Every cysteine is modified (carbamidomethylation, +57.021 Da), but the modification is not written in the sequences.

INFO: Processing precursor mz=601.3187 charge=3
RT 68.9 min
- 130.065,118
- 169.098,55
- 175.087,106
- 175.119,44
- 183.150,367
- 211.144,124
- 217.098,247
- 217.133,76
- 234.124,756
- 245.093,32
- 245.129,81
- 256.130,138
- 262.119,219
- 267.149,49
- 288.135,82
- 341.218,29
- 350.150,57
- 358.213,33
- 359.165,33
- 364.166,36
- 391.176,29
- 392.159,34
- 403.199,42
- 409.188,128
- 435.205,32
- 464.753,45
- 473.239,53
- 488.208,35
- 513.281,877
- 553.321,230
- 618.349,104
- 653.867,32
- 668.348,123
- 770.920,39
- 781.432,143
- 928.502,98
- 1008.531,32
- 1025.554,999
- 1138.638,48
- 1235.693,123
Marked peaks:
175.119 y1 +R
553.321 y4 +HQL
668.348 y5 +D
781.432 y6 +L
928.502 y7 +F
464.753 y7²⁺
1025.554 y8 +P
513.281 y8²⁺
1138.638 y9 +I
1235.693 y10 +P
618.349 y10²⁺
653.867 y11²⁺ +A
770.920 y13²⁺ +FS
262.119 b2 +NF
409.188 b3 +F
1008.531 y8-NH3
245.093 b2-NH3
391.176 b3-H2O
392.159 b3-NH3
234.124 a2
169.098 AP internal
183.150 PI-CO internal
211.144 PI internal
217.133 PF-CO internal
245.129 PF internal
256.130 SAP internal
358.213 IPF internal
403.199 FSAP internal
473.239 PFLD internal
ID: NFFSAPIPFLDHQLR (near certain, 99%)
Modified residues: none; Elemental formula: C86H124N22O21; Monoisotopic mass: 1800.9311 Da; Intensity explained: 86%; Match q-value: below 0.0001; Source protein: Glycosyltransferase (GPY51_00300, A0A6L9JIB6)

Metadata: The specimen is from Photorhabdus laumondii. Digestion: trypsin. The mass spectrometer used for acquisition was Q Exactive.